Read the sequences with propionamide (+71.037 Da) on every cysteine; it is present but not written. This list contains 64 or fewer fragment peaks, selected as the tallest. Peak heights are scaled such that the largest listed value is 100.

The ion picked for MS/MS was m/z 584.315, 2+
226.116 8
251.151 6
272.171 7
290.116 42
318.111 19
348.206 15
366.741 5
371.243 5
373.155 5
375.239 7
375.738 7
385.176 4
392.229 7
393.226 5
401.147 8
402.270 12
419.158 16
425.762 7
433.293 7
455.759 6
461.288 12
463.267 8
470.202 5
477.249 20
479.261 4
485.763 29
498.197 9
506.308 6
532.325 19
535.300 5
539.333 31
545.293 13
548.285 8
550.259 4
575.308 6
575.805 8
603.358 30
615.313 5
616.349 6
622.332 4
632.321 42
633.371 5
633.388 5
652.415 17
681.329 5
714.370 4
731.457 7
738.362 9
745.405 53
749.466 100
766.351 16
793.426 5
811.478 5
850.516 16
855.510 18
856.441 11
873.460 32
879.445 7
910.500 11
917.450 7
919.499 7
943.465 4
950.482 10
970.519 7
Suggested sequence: N(-17.03)GYTPLHIAAK
Estimated confidence: medium, 70%
Runners-up: something else, very low, 30%
Observed mass: 1166.615 Da
Peaks accounted for: y4 at 402.270 | y5 at 539.333 | y6 at 652.415 | y7 at 749.466 | y7++ at 375.239 | y8 at 850.516 | y8++ at 425.762 | b3 at 318.111 | b4 at 419.158 | b7 at 766.351 | b8 at 879.445 | b9 at 950.482 | b4-H2O at 401.147 | b5-H2O at 498.197 | a3 at 290.116 | a7 at 738.362 | precursor-H2O++ at 575.308 | precursor-NH3++ at 575.805 | PLH internal at 348.206 | HIAA internal at 393.226 | PLHI internal at 461.288 | PLHIA internal at 532.325

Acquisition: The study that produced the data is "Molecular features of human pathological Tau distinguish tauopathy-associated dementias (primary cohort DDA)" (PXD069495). The specimen is from Homo sapiens. The sample: material: cerebral cortex; clinical group: Alzheimer disease; extract: sarkosyl-insoluble fraction. Protease used: trypsin. The mass spectrometer was timsTOF Pro.